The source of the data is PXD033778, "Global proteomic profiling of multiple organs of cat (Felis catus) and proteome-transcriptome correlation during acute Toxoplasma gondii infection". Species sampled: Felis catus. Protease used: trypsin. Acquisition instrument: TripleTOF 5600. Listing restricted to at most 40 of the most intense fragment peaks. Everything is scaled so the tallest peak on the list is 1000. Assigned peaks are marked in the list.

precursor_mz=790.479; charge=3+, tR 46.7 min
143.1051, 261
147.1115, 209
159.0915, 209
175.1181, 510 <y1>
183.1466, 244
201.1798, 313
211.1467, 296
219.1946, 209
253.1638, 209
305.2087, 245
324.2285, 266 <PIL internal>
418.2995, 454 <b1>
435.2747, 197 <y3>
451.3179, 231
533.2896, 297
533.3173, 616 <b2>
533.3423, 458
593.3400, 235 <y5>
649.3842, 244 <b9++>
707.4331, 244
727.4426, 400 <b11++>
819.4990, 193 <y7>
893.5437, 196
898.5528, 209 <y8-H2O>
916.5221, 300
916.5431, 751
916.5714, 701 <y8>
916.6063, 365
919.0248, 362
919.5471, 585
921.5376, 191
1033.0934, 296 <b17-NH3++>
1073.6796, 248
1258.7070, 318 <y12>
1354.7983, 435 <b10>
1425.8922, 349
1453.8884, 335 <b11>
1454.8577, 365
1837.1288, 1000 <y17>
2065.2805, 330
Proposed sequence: (itraq8)-IDLRPVLGEGVPILASFLR (secure, 99%)
Mods: an iTRAQ 8-plex tag on the N-terminus
Elemental formula: C103[13C]7H185N28[15N]O28
Calculated mass: 2368.4149 Da
Matched intensity: 46%
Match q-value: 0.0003
Organism: Felis catus
Residues whose order the peaks leave open: L3-L7, G8-E9, A15-S16, F17-L18